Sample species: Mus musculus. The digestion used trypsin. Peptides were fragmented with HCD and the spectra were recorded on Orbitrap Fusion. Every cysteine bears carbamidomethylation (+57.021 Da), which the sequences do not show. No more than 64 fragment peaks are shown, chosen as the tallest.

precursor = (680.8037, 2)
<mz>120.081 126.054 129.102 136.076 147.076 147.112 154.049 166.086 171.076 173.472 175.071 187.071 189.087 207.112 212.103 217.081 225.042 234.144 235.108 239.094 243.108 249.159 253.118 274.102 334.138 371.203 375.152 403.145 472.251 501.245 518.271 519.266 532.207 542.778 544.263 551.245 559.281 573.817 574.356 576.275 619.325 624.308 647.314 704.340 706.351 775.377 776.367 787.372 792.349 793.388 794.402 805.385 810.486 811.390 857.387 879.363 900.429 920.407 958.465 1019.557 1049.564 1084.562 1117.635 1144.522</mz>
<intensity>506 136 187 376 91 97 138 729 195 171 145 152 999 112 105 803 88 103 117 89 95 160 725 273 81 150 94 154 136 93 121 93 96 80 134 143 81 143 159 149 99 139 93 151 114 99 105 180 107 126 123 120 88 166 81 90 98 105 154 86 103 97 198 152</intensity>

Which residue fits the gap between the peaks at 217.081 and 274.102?
A gap of 57.021 fits glycine (G), residue mass 57.021.

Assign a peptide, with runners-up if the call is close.
1) SEGEFK(gg)QTSSF | very strong, 99%

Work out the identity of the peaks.
a2 189.087, b2 217.081, y1 166.086, y2 253.118, F immonium 120.081, b3 274.102, y6 811.390, b4 403.145, y7 958.465, int(EG) 187.071, y9 1144.522, int(K(gg)Q) 371.203, int(GEFK(gg)) 576.275, int(SS) 175.071, y5-H2O 551.245, int(K(gg)QT) 472.251, y6-H2O 793.388, int(FK(gg)Q) 518.271, y2-H2O 235.108, b6 792.349, b7 920.407, b5-H2O 532.207, a4 375.152, int(EFK(gg)Q) 647.314, int(SS-CO) 147.076, int(GEF) 334.138, int(K(gg)QTS) 559.281

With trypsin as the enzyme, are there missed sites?
None.

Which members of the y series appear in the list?
y1, y2, y6, y7 and y9.

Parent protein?
Junctional adhesion molecule A (F11r, O88792), residues 288 to 298.